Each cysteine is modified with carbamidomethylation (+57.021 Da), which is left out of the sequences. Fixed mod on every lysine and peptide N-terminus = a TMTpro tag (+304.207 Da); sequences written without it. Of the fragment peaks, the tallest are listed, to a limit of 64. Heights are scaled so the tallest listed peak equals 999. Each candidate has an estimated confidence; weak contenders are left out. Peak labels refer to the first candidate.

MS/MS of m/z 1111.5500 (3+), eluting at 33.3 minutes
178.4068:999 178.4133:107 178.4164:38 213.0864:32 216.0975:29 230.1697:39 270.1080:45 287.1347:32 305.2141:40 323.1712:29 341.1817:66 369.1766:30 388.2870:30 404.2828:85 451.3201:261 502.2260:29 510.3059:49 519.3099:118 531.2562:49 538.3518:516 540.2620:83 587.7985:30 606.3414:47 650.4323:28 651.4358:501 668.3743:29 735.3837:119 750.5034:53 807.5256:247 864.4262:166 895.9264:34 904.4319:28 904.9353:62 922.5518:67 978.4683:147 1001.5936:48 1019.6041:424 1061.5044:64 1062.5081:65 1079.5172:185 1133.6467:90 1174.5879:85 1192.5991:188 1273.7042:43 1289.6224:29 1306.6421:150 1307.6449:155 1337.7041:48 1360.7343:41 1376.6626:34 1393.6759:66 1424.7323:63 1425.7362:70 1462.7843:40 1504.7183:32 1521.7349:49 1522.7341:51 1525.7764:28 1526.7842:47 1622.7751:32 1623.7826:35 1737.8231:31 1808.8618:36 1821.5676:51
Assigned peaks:
y1: 451.3201
y2: 538.3518
y3: 651.4358
y4: 750.5034
y5: 807.5256
y6: 922.5518
y7: 1019.6041
y7++: 510.3059
y8: 1133.6467
y10: 1337.7041
y11: 1424.7323
y12: 1525.7764
b1: 404.2828
b2: 519.3099
b3: 606.3414
b4: 735.3837
b5: 864.4262
b6: 978.4683
b7: 1079.5172
b8: 1192.5991
b9: 1306.6421
b10: 1393.6759
b11: 1521.7349
b12: 1622.7751
y7-H2O: 1001.5936
y10-CH4SO: 1273.7042
y11-CH4SO: 1360.7343
b7-H2O: 1061.5044
b8-H2O: 1174.5879
b9-NH3: 1289.6224
b11-NH3: 1504.7183
int(PD): 213.0864
int(NT): 216.0975
int(PDG): 270.1080
int(TNA): 287.1347
int(PDGV): 369.1766
cleaved tag: 305.2141
b7-H2O 13C: 1062.5081
b9 13C: 1307.6449
y11 13C: 1425.7362
b11 13C: 1522.7341
y12 13C: 1526.7842
b12 13C: 1623.7826
Rank 1: VDSEENTLNSQTNATSGM(+15.99)NPDGVLSK, 99%
Monoisotopic mass: 3331.6335 Da | Matched intensity: 71% | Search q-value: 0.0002 | Protein's organism: Homo sapiens | Order not fixed by the main ion series: N13-A14, G17-M18

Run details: The sample was prepared from Homo sapiens. Sample conditions: strain: HCT116; material: cell lysate; extract: soluble fraction after 48-58 °C heat gradient; multiplexed treatments: water control, O-acetyl-ADP-ribose, ADP-ribose, nicotinamide, NAD, AMP (1 mM each). Peptides were generated by digestion with trypsin. Run on Orbitrap Fusion Lumos, fragmented with HCD.